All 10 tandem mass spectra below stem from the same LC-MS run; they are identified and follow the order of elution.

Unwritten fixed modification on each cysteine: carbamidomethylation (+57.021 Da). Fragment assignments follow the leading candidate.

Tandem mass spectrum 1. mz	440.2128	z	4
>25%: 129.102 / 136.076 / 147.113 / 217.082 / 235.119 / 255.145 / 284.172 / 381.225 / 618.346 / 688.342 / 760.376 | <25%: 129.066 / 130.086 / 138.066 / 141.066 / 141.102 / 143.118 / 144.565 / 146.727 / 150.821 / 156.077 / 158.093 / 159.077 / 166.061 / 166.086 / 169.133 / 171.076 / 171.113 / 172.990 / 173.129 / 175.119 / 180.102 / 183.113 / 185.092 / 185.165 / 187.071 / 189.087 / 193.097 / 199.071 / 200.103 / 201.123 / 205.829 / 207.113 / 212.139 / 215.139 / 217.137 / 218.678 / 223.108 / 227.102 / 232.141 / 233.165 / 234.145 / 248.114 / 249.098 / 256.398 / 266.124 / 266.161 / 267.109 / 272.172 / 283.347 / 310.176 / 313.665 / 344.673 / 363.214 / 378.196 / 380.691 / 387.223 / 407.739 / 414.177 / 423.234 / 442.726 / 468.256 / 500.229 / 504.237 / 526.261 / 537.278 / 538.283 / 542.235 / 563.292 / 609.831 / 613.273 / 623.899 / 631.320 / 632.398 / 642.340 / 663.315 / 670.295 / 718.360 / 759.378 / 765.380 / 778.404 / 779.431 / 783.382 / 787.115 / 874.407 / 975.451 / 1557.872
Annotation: 147.11 = y1, 284.17 = y2, 381.23 = y3, 468.26 = y4, 631.32 = y5, 688.34 = y6, 344.67 = y6^2, 759.38 = y7, 874.41 = y8, 975.45 = y9, 414.18 = b3, 542.24 = b4, 613.27 = b5, 670.30 = b6, 783.38 = b7, 500.23 = b9^2, 129.10 = y1-H2O, 130.09 = y1-NH3, 266.16 = y2-H2O, 363.21 = y3-H2O, 136.08 = Y immonium
Match: FEHQAGLTDAGYSPHK (prob. 0.99)
Modifications: none
Molecular formula: C78H112N22O25
Calculated mass: 1756.8169 Da
Bond coverage: 13 of 15
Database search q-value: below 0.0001
Species: Dicentrarchus labrax

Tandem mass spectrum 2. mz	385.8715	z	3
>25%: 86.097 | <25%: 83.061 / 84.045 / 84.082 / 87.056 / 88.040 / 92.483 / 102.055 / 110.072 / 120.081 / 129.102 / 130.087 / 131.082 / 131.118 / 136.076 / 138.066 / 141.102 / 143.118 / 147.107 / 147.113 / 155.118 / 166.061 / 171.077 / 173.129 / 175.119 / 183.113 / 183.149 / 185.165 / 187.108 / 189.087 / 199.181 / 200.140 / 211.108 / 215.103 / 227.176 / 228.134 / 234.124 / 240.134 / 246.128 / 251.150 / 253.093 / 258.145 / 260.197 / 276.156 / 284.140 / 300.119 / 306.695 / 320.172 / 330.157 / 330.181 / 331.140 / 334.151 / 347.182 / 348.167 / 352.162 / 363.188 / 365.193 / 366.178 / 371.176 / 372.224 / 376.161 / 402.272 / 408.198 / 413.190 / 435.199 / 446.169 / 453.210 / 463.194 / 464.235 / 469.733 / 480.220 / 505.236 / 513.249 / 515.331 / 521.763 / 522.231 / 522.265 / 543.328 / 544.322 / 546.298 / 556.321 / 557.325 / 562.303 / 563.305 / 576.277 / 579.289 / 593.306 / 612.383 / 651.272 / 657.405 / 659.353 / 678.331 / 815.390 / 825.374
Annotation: 147.11 = y1, 276.16 = y2, 363.19 = y3, 464.24 = y4, 563.31 = y5, 678.33 = y6, 815.39 = y7, 408.20 = y7^2, 521.76 = y9^2, 228.13 = b2, 593.31 = b5, 129.10 = y1-H2O, 130.09 = y1-NH3, 258.15 = y2-H2O, 513.25 = y9-NH3^2, 211.11 = b2-NH3, 576.28 = b5-NH3, 200.14 = a2, 171.08 = TS-H2O internal, 187.11 = DV-CO internal, 189.09 = TS internal, 215.10 = DV internal, 251.15 = IH internal, 253.09 = HD internal, 352.16 = HDV internal, 365.19 = NIH internal, 366.18 = IHD internal, 453.21 = HDVT internal, 480.22 = NIHD internal, 84.05 = E-H2O immonium, 84.08 = K-NH3 immonium, 86.10 = L/I immonium, 87.06 = N immonium, 88.04 = D immonium, 102.06 = E immonium, 110.07 = H immonium, 522.27 = y9^2 iso1
Match: LNIHDVTSEK (prob. 0.99)
Modifications: none
Molecular formula: C49H82N14O18
Calculated mass: 1154.5932 Da
Bond coverage: 9 of 9
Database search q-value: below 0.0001
Species: Dicentrarchus labrax
Looks chimeric with: LPCIAAK [z=2] - 371.18 = b3, 402.27 = y4, 562.30 = y5, 659.35 = y6

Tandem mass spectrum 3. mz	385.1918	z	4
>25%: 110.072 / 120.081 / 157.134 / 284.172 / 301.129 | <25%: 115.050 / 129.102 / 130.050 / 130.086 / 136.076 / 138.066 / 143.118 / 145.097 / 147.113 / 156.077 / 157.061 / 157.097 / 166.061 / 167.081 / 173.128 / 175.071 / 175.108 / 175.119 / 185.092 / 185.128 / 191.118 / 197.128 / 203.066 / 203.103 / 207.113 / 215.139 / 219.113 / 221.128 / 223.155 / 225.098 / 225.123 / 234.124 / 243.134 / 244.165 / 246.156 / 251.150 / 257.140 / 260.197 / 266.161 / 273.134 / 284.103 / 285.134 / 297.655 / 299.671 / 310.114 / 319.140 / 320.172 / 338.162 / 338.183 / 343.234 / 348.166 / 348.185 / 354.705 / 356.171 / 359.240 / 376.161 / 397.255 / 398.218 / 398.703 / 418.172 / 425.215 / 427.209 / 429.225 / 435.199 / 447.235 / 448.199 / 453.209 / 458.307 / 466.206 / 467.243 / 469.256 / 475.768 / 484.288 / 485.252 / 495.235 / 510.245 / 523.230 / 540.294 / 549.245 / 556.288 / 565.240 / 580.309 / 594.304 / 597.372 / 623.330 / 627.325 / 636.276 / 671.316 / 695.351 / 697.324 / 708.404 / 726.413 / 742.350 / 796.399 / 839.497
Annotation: 147.11 = y1, 284.17 = y2, 447.24 = y3, 594.30 = y4, 297.66 = y4^2, 695.35 = y5, 796.40 = y6, 398.70 = y6^2, 203.07 = b2, 453.21 = b4, 671.32 = b6, 742.35 = b7, 129.10 = y1-H2O, 130.09 = y1-NH3, 266.16 = y2-H2O, 429.23 = y3-H2O, 425.22 = y7-H2O^2, 435.20 = b4-H2O, 175.07 = a2, 175.11 = TT-CO internal, 185.09 = TT-H2O internal, 191.12 = FA-CO internal, 203.10 = TT internal, 219.11 = FA internal, 223.16 = LH-CO internal, 251.15 = LH internal, 257.14 = HF-CO internal, 273.13 = YH-CO internal, 285.13 = HF internal, 301.13 = YH internal, 320.17 = SLH-H2O internal, 338.18 = SLH internal, 356.17 = HFA internal, 398.22 = LHF internal, 427.21 = HFAA internal, 448.20 = FYH internal, 469.26 = LHFA internal, 485.25 = SLHF internal, 549.25 = TFYH internal, 110.07 = H immonium, 120.08 = F immonium, 136.08 = Y immonium
Match: DSLHFAATTFYHK (prob. 0.99)
Modifications: none
Molecular formula: C72H100N18O20
Calculated mass: 1536.7361 Da
Bond coverage: 9 of 12
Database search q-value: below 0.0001

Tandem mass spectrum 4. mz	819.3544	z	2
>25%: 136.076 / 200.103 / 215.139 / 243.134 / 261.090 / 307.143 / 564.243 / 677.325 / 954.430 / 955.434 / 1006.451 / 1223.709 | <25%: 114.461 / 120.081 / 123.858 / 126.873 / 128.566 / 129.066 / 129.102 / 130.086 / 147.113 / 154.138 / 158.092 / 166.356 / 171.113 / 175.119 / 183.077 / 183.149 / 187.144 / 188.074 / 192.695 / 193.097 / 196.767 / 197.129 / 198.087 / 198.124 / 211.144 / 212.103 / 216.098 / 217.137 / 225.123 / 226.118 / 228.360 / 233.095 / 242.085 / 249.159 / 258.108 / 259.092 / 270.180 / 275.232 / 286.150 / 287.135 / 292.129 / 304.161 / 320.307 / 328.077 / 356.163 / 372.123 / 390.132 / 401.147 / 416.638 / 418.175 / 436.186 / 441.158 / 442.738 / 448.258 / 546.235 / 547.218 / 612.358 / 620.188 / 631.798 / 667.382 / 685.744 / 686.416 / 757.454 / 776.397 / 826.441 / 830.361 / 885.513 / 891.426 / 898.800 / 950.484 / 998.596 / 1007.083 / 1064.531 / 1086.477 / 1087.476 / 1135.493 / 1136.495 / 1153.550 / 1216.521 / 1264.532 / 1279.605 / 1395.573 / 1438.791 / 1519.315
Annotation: 147.11 = y1, 307.14 = y2, 436.19 = y3, 564.24 = y4, 677.33 = y5, 776.40 = y6, 891.43 = y7, 1006.45 = y8, 1135.49 = y9, 1264.53 = y10, 1395.57 = y11, 243.13 = b2, 129.10 = y1-H2O, 130.09 = y1-NH3, 418.18 = y3-H2O, 546.24 = y4-H2O, 547.22 = y4-NH3, 225.12 = b2-H2O, 356.16 = b3-H2O, 215.14 = a2, 372.12 = MEE-H2O internal, 390.13 = MEE internal, 1136.50 = y9 iso1
Match: ELMEEDDVLQECK (prob. 0.99)
Modifications: only the fixed ones
Molecular formula: C66H108N16O28S2
Calculated mass: 1636.6960 Da
Bond coverage: 11 of 12
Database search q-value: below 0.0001
Species: Dicentrarchus labrax

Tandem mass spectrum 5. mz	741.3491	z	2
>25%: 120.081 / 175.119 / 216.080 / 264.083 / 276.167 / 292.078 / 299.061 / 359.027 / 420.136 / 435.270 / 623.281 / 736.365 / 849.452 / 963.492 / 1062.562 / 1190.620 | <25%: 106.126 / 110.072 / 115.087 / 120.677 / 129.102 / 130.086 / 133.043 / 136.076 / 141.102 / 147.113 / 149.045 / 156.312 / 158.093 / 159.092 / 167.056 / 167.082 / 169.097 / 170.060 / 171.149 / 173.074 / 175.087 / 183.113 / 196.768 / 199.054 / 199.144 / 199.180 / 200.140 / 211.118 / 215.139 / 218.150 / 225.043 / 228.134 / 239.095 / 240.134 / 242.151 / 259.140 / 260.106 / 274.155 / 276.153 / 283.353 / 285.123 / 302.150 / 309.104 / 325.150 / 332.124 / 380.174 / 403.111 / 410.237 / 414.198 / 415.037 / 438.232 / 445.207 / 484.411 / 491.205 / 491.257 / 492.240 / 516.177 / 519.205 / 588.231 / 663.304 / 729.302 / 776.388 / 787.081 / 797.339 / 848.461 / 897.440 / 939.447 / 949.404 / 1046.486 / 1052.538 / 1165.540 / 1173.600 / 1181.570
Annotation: 175.12 = y1, 276.17 = y2, 492.24 = y4, 623.28 = y5, 736.37 = y6, 849.45 = y7, 963.49 = y8, 1062.56 = y9, 1190.62 = y10, 292.08 = b2, 420.14 = b3, 519.21 = b4, 158.09 = y1-NH3, 259.14 = y2-NH3, 1173.60 = y10-NH3, 403.11 = b3-NH3, 729.30 = b6-NH3, 133.04 = a1, 264.08 = a2, 200.14 = QV-CO internal, 228.13 = QV internal, 260.11 = MQ internal
Match: CMQVNLIMTDTR (prob. 0.99)
Modifications: only the fixed ones
Molecular formula: C59H104N18O20S3
Calculated mass: 1480.6836 Da
Bond coverage: 9 of 11
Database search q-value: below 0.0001

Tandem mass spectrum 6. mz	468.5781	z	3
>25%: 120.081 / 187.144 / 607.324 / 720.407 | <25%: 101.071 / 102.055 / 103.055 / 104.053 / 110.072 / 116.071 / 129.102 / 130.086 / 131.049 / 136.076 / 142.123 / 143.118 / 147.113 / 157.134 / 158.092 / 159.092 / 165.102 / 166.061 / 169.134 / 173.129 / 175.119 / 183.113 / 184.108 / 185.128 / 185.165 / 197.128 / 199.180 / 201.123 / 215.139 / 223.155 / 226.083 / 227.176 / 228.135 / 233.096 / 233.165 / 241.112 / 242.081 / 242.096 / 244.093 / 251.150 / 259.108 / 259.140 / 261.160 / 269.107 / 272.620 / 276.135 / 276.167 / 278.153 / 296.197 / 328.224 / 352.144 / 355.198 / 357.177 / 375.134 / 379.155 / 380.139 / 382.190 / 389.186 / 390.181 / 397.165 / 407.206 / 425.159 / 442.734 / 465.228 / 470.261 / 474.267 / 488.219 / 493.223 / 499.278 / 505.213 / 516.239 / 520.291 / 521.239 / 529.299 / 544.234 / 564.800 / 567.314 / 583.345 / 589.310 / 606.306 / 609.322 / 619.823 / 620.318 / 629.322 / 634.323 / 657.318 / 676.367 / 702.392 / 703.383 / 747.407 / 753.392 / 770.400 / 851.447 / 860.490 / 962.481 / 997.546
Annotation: 147.11 = y1, 278.15 = y2, 521.24 = y4, 634.32 = y5, 747.41 = y6, 860.49 = y7, 564.80 = y9^2, 276.14 = b2, 544.23 = b4, 272.62 = b4^2, 657.32 = b5, 770.40 = b6, 129.10 = y1-H2O, 130.09 = y1-NH3, 389.19 = y3-H2O, 619.82 = y10-H2O^2, 620.32 = y10-NH3^2, 259.11 = b2-NH3, 516.24 = a4, 629.32 = a5, 357.18 = LNE internal, 375.13 = NEM internal, 382.19 = MHI internal, 397.17 = QMH internal, 470.26 = LLNE internal, 488.22 = LNEM internal, 101.07 = Q immonium, 102.06 = E immonium, 104.05 = M immonium, 110.07 = H immonium, 120.08 = F immonium
Match: FQMHILLNEMK (prob. 0.99)
Modifications: none
Molecular formula: C63H102N16O16S2
Calculated mass: 1402.7101 Da
Bond coverage: 7 of 10
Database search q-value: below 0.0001

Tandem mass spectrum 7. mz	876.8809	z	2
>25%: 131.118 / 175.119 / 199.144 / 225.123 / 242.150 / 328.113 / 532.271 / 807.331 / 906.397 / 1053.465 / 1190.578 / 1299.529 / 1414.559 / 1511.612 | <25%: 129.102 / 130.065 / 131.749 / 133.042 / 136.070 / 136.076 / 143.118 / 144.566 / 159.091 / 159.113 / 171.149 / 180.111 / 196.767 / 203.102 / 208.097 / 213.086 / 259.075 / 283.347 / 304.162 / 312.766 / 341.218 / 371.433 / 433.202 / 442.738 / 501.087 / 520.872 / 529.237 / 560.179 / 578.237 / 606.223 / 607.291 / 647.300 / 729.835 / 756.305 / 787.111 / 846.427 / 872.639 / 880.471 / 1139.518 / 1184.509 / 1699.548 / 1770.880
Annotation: 175.12 = y1, 304.16 = y2, 433.20 = y3, 532.27 = y4, 647.30 = y5, 807.33 = y6, 906.40 = y7, 1053.47 = y8, 1184.51 = y9, 1299.53 = y10, 1414.56 = y11, 1511.61 = y12, 756.31 = y12^2, 242.15 = b2, 225.12 = b2-NH3, 213.09 = PD internal, 328.11 = PDD internal, 606.22 = PDDMF internal, 133.04 = C(cam) immonium
Match: IQPDDMFVCDVEER (prob. 0.99)
Modifications: only the fixed ones
Molecular formula: C73H113N19O27S2
Calculated mass: 1751.7495 Da
Bond coverage: 12 of 13
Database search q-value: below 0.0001
Species: Dicentrarchus labrax

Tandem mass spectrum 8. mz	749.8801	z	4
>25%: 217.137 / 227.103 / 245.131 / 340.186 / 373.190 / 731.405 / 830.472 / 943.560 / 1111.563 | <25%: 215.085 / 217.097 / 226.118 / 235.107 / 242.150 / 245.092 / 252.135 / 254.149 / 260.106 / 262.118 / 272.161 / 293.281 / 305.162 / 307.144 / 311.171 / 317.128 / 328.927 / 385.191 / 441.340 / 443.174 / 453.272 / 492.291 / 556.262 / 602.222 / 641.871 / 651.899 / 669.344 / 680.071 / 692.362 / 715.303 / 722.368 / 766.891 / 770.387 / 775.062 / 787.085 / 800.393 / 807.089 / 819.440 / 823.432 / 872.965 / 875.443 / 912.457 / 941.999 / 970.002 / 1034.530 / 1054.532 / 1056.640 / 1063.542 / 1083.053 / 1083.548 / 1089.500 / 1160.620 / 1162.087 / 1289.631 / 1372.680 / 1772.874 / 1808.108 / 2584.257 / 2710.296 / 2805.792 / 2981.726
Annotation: 492.29 = y4, 311.17 = y5^2, 1063.54 = y9, 1289.63 = y11, 766.89 = y13^2, 823.43 = y14^2, 872.97 = y15^2, 970.00 = y17^2, 1034.53 = y18^2, 1083.05 = y19^2, 722.37 = y19^3, 1111.56 = y20^2, 1162.09 = y21^2, 775.06 = y21^3, 875.44 = y24^3, 245.13 = b2, 373.19 = b3, 305.16 = y2-NH3, 217.14 = a2, 254.15 = GIT-H2O internal, 272.16 = GIT internal, 317.13 = QMG internal, 1083.55 = y19^2 iso1
Match: MLQMGITGPEGHVLSRPEELEAEAVFR (prob. 0.99)
Modifications: none
Molecular formula: C130H210N36O41S2
Calculated mass: 2995.4896 Da
Bond coverage: 14 of 26
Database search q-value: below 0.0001
Species: Dicentrarchus labrax

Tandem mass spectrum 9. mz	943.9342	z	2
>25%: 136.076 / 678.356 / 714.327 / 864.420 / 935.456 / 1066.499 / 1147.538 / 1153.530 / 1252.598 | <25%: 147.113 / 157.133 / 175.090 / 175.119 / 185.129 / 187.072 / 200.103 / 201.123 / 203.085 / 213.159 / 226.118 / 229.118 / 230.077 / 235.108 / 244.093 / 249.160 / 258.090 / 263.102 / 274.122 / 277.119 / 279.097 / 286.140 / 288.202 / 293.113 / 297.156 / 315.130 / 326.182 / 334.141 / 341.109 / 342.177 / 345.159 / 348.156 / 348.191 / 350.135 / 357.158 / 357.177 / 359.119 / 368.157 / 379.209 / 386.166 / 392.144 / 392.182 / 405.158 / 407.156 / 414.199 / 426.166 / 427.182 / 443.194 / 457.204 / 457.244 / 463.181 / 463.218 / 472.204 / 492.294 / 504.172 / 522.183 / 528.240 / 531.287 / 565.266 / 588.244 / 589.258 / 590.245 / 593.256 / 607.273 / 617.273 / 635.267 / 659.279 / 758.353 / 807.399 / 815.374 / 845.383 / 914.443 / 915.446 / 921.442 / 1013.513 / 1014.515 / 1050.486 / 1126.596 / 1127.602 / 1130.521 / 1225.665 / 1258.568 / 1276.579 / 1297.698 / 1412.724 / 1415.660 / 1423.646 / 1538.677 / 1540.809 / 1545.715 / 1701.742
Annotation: 175.12 = y1, 288.20 = y2, 531.29 = y4, 678.36 = y5, 807.40 = y6, 864.42 = y7, 935.46 = y8, 1066.50 = y9, 1153.53 = y10, 1252.60 = y11, 1415.66 = y12, 229.12 = b2, 286.14 = b3, 472.20 = b5, 635.27 = b6, 201.12 = a2, 607.27 = a6, 230.08 = DGG internal, 244.09 = GGE internal, 334.14 = GEF internal, 350.14 = GEY internal, 357.18 = NEL internal, 359.12 = DGGE internal, 392.18 = EYV internal, 407.16 = GGEY internal, 136.08 = Y immonium
Match: LDGGEYVSMAGEFNELR (prob. 0.99)
Modifications: none
Molecular formula: C81H123N21O29S
Calculated mass: 1885.8516 Da
Bond coverage: 13 of 16
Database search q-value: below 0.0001
Species: Dicentrarchus labrax

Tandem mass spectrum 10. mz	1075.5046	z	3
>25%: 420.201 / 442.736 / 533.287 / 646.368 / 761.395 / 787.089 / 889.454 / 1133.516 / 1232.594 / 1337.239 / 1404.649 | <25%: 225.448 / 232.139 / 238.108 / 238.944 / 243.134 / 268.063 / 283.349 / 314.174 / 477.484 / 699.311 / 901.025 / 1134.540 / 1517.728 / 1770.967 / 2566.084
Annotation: 232.14 = y2, 420.20 = y4, 533.29 = y5, 646.37 = y6, 761.40 = y7, 889.45 = y9, 1133.52 = y11, 1232.59 = y12, 1404.65 = y14, 1517.73 = y15, 243.13 = EL internal
Match: NTESLFEELSSAGNDLIGDVDEGADLLGMGR (prob. 0.90)
Modifications: none
Molecular formula: C134H214N36O54S
Calculated mass: 3223.4827 Da
Bond coverage: 10 of 30
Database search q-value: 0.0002
Species: Dicentrarchus labrax

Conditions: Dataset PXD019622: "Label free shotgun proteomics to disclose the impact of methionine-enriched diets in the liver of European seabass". This one is from Dicentrarchus labrax. The digesting enzyme was trypsin. Tandem mass spectra were obtained on Q Exactive.